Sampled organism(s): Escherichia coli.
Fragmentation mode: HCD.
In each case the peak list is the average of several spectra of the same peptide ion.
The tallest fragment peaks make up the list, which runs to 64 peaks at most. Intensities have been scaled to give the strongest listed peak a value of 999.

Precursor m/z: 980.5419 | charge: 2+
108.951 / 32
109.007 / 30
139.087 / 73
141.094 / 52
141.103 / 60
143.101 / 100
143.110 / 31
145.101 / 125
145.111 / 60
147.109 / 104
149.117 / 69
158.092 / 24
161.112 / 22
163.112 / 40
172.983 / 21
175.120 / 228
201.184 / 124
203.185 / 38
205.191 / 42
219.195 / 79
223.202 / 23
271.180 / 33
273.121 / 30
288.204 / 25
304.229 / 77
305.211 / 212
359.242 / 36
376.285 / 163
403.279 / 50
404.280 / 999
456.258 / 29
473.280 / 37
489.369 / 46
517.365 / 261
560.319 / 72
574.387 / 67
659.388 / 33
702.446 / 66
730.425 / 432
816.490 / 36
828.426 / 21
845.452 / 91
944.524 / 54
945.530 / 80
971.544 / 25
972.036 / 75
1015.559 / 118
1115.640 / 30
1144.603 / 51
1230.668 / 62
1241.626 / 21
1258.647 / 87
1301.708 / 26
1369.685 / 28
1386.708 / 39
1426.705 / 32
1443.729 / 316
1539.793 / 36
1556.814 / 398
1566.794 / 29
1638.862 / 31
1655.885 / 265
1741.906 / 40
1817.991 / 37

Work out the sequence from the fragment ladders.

Neutral precursor mass: 1959.069 Da, from m/z 980.5419 at charge 2+.

y ions read from the C-terminal end; the starting point is water plus a proton (19.018):
y1 175.120: +156.102 = R
y2 288.204: +113.084 = L/I
y3 359.242: +71.038 = A
y4 473.280: +114.038 = N
y5 560.319: +87.039 = S
y6 659.388: +99.069 = V
y7 730.425: +71.037 = A
y8 845.452: +115.027 = D
y9 944.524: +99.072 = V
y10 1015.559: +71.035 = A
y11 1144.603: +129.044 = E
y12 1258.647: +114.044 = N
y13 1386.708: +128.061 = Q
y14 1443.729: +57.021 = G
y15 1556.814: +113.085 = L/I
From the last y ion to the intact peptide (MH+): 403.26 = V with the terminal +304.21

b series read N-terminus first; origin at a proton (1.007):
b1 404.280: +403.273 = V with the terminal +304.21
b2 517.365: +113.085 = L/I
b3 574.387: +57.022 = G
b4 702.446: +128.059 = Q
b5 816.490: +114.044 = N
b6 945.530: +129.040 = E
b8 1115.640: +170.110 = a gap that could be A + V, or G + L/I
b9 1230.668: +115.028 = D
b10 1301.708: +71.040 = A

Result: (+304.21)-VIGQNEAVDAVSNAIR, 1959.069 Da (calculated). These steps cannot tell L from I.

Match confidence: confident
Fragment assignments:
  158.092 y1-NH3
  175.120 y1
  271.180 y2-NH3
  273.121 int SNA
  288.204 y2
  305.211 cleaved tag
  359.242 y3
  376.285 a1
  404.280 b1
  456.258 y4-NH3
  473.280 y4
  489.369 a2
  517.365 b2
  560.319 y5
  574.387 b3
  659.388 y6
  702.446 b4
  730.425 y7
  816.490 b5
  828.426 y8-NH3
  845.452 y8
  944.524 y9
  945.530 b6
  971.544 precursor-H2O 2+
  972.036 precursor-NH3 2+
  1015.559 y10
  1115.640 b8
  1144.603 y11
  1230.668 b9
  1241.626 y12-NH3
  1258.647 y12
  1301.708 b10
  1369.685 y13-NH3
  1386.708 y13
  1426.705 y14-NH3
  1443.729 y14
  1539.793 y15-NH3
  1556.814 y15